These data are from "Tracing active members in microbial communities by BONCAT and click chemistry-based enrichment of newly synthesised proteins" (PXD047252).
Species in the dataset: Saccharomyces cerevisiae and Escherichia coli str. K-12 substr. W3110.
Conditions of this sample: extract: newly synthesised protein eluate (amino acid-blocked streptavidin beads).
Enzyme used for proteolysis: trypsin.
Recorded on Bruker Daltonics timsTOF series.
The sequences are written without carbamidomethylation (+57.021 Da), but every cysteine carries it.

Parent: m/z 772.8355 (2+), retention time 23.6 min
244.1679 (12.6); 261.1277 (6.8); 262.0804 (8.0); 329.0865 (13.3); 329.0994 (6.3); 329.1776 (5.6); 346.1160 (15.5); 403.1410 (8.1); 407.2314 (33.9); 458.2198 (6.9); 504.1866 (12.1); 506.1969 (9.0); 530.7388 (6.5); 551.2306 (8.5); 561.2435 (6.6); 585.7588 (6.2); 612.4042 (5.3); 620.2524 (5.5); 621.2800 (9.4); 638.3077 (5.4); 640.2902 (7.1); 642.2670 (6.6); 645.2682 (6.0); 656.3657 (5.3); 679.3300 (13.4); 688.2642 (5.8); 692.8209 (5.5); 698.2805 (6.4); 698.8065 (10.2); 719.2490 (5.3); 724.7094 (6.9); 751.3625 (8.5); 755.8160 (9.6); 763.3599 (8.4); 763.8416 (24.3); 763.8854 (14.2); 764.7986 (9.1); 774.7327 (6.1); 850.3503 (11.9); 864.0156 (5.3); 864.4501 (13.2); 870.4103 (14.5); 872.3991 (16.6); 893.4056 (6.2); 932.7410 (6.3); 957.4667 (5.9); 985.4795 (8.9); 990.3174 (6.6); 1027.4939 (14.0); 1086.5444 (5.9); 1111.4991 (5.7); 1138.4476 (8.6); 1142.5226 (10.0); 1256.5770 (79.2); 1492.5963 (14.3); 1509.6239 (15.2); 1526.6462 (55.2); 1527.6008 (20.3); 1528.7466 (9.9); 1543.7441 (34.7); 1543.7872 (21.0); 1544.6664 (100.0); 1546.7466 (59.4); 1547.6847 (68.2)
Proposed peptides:
  CQGGDYTNEIYPK 99%
Modified residues: only the fixed ones | Precursor mass error: -3.1 ppm | Explained intensity: 35% | Backbone bonds with an ion: 8 of 12 | Protein: Aspartate-semialdehyde dehydrogenase (asd, P0A9R0) | Protein positions: 72-84 | Protein's organism: Escherichia coli | Order taken from the database: T7-I10, P12-K13
Assignments:
* 244.1679 = y2
* 329.0865 = b3-NH3
* 346.1160 = b3
* 403.1410 = b4
* 407.2314 = y3
* 692.8209 = y12 2+
* 763.8416 = precursor-H2O 2+
* 864.4501 = y7
* 1027.4939 = y8
* 1138.4476 = b10
* 1142.5226 = y9
* 1256.5770 = y11
* 1544.6664 = precursor